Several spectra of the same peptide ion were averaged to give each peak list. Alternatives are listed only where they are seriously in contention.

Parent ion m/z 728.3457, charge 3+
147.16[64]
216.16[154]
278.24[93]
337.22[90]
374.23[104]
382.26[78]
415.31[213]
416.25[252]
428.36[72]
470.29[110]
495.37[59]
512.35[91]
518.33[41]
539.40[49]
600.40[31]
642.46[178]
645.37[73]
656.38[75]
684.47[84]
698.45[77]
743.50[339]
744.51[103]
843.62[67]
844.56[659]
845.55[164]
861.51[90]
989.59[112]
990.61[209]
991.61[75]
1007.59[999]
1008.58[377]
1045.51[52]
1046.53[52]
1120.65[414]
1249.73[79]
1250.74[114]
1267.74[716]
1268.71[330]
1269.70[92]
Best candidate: SGAWDENGVFIYTTLNHMK, probability 99%
Modified residues: none
Elemental formula: C98H143N25O30S
Monoisotopic mass: 2182.0153 Da
Order not shown by the fragments: S1-A3, W4-V9, L15-N16
Peak annotations: 147.16 y1 | 216.16 b3 | 278.24 y2 | 374.23 a4 | 415.31 y3 | 512.35 y4-NH3 | 642.46 y5 | 743.50 y6 | 744.51 y6+i | 844.56 y7 | 845.55 y7+i | 989.59 y8-H2O | 990.61 y8-NH3 | 991.61 y8-NH3+i | 1007.59 y8 | 1008.58 y8+i | 1045.51 b10-H2O | 1120.65 y9 | 1249.73 y10-H2O | 1250.74 y10-NH3 | 1267.74 y10 | 1268.71 y10+i

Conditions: Species of origin: Zea mays. Dissociation method: HCD. Expect fragment mass errors of up to 0.5 m/z.